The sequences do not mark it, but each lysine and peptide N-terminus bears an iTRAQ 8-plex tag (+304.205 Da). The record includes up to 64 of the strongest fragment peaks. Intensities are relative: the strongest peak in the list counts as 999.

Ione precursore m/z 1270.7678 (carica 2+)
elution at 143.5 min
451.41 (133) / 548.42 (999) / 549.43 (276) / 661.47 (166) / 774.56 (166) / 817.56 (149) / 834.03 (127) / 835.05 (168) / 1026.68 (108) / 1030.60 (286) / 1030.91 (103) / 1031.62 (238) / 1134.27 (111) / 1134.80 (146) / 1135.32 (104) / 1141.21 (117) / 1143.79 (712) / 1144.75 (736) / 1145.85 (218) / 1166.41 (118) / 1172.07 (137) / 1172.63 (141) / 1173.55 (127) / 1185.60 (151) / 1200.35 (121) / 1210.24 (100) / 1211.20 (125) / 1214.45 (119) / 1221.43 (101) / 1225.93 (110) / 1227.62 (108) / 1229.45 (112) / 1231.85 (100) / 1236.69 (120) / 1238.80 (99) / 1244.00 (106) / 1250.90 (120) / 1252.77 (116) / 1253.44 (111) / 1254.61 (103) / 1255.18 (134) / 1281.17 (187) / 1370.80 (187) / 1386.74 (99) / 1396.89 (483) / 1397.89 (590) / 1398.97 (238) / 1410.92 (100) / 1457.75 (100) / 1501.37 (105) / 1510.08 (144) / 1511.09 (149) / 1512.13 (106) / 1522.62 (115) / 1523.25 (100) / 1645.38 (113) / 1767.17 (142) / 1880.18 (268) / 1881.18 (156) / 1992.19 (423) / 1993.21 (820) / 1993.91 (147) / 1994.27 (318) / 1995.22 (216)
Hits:
#1 VTIAQGGVLPN[+0.9840]IQAVLLPK	leaning
#2 VTIAQGGVLPNIQ[+0.9840]AVLLPK	doubtful
Localization is not certain.
Peak annotations for the leading candidate:
451.41 (133) = y1 / 548.42 (999) = y2 / 549.43 (276) = y2 isotope / 661.47 (166) = y3 / 774.56 (166) = y4 / 817.56 (149) = b5 / 834.03 (127) = y13(2+) / 835.05 (168) = none / 1026.68 (108) = none / 1030.60 (286) = b8 / 1030.91 (103) = none / 1031.62 (238) = none / 1134.27 (111) = none / 1134.80 (146) = none / 1135.32 (104) = none / 1141.21 (117) = none / 1143.79 (712) = b9 / 1144.75 (736) = none / 1145.85 (218) = none / 1166.41 (118) = none / 1172.07 (137) = none / 1172.63 (141) = none / 1173.55 (127) = none / 1185.60 (151) = none / 1200.35 (121) = none / 1210.24 (100) = none / 1211.20 (125) = none / 1214.45 (119) = none / 1221.43 (101) = none / 1225.93 (110) = none / 1227.62 (108) = none / 1229.45 (112) = none / 1231.85 (100) = none / 1236.69 (120) = none / 1238.80 (99) = none / 1244.00 (106) = none / 1250.90 (120) = none / 1252.77 (116) = none / 1253.44 (111) = none / 1254.61 (103) = none / 1255.18 (134) = none / 1281.17 (187) = none / 1370.80 (187) = none / 1386.74 (99) = none / 1396.89 (483) = none / 1397.89 (590) = y10 / 1398.97 (238) = y10 isotope / 1410.92 (100) = none / 1457.75 (100) = none / 1501.37 (105) = none / 1510.08 (144) = none / 1511.09 (149) = y11 / 1512.13 (106) = y11 isotope / 1522.62 (115) = none / 1523.25 (100) = none / 1645.38 (113) = none / 1767.17 (142) = b15 / 1880.18 (268) = b16 / 1881.18 (156) = b16 isotope / 1992.19 (423) = none / 1993.21 (820) = b17 / 1993.91 (147) = none / 1994.27 (318) = none / 1995.22 (216) = none

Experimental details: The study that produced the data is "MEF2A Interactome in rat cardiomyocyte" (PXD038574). The biological source of the sample is Rattus norvegicus. Conditions of this sample: strain: Sprague Dawley; material: primary neonatal cardiomyocytes; treatment: anti-Flag immunoprecipitation; medium: DMEM/F12 with 10% fetal bovine serum; mixed conditions: 3 Flag-MEF2A transfected and 3 non-transfected control IPs. Digestion was done with trypsin. Instrument: Orbitrap Fusion; fragmentation: CID. MS2 resolution: low (0.5 m/z tolerance).